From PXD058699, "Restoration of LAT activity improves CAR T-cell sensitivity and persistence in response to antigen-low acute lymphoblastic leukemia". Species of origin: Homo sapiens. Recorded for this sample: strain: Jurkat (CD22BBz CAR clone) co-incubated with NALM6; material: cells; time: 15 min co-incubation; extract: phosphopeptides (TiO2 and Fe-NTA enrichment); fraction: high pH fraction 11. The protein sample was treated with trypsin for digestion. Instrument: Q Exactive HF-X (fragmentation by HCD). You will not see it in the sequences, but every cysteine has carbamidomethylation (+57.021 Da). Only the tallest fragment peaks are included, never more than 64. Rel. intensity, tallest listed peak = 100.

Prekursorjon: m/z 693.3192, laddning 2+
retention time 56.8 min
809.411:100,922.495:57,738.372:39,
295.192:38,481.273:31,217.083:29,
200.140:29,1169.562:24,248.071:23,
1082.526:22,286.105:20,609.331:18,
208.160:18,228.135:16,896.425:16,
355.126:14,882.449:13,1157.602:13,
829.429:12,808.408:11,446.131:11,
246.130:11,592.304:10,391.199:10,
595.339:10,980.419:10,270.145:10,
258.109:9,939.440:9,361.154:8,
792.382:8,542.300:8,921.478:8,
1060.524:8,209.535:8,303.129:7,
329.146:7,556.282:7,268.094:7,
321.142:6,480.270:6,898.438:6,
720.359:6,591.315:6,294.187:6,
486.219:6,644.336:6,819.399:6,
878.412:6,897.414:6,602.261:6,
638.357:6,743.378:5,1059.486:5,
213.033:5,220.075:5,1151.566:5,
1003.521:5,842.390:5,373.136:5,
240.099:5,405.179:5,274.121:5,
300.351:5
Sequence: DTSCLAEQWSGK[+4.0251], 0.99
Modifications: a SILAC label on K12
Molecular formula: C57H84[2H]4N16O22S
Cleavages seen: 9 of 11
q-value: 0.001
Protein match: Protein canopy homolog 3 (CNPY3, Q9BT09)
Location: 203-214
Protein's organism: Homo sapiens
Residues whose order the peaks leave open: D1-T2, G11-K12
Explained peaks: y2 at 208.160, y3 at 295.192, y4 at 481.273, y5 at 609.331, y6 at 738.372, y7 at 809.411, y8 at 922.495, y9 at 1082.526, y10 at 1169.562, b2 at 217.083, y5-H2O at 591.315, y5-NH3 at 592.304, y6-H2O at 720.359, y7-NH3 at 792.382, b3-H2O at 286.105, b4-H2O at 446.131, int(SC-CO) at 220.075, int(EQ-H2O) at 240.099, int(CL-CO) at 246.130, int(SC) at 248.071, int(EQ) at 258.109, int(CL) at 274.121, int(AEQ) at 329.146, int(SCL) at 361.154